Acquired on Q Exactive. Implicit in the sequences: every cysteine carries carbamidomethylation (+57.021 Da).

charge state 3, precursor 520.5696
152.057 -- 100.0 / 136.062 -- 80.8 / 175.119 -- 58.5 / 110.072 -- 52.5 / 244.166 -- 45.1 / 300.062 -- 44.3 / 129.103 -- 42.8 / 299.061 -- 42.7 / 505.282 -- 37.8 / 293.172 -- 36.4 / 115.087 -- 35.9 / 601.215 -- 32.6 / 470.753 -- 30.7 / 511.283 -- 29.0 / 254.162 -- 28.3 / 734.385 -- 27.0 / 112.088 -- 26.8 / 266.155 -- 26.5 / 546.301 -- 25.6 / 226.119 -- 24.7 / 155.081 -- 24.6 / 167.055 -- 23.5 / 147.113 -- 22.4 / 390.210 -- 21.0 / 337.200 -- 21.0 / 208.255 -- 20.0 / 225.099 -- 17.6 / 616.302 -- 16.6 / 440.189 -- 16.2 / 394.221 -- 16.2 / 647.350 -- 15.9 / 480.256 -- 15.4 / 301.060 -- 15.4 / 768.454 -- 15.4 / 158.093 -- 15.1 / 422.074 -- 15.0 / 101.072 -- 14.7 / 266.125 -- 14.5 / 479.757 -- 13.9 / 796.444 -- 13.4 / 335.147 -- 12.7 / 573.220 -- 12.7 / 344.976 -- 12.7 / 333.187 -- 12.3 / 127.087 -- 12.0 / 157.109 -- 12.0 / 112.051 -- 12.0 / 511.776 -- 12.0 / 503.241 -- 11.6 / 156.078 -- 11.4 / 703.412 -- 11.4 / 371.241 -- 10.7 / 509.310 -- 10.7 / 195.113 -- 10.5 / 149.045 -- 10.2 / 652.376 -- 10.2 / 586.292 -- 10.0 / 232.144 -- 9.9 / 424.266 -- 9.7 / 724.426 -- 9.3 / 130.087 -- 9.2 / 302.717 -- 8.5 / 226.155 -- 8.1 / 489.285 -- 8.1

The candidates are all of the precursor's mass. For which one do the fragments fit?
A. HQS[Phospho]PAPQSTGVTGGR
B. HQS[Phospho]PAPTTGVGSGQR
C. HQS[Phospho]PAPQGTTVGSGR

A, which is HQS[Phospho]PAPQSTGVTGGR. Per candidate, the matched b and y ions number 10 for A, 4 for B and 6 for C.

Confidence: near certain
Assigned peaks: 175.119 y1+ | 232.144 y2+ | 390.210 y4+ | 489.285 y5+ | 546.301 y6+ | 647.350 y7+ | 734.385 y8+ | 480.256 y10++ | 266.125 b2+ | 601.215 b5+ | 157.109 y1-H2O+ | 158.093 y1-NH3+ | 335.147 b3-H3PO4+ | 503.241 b5-H3PO4+ | 573.220 a5+ | 266.155 internal-PAP | 101.072 imm Q | 110.072 imm H | 112.088 imm R-NH3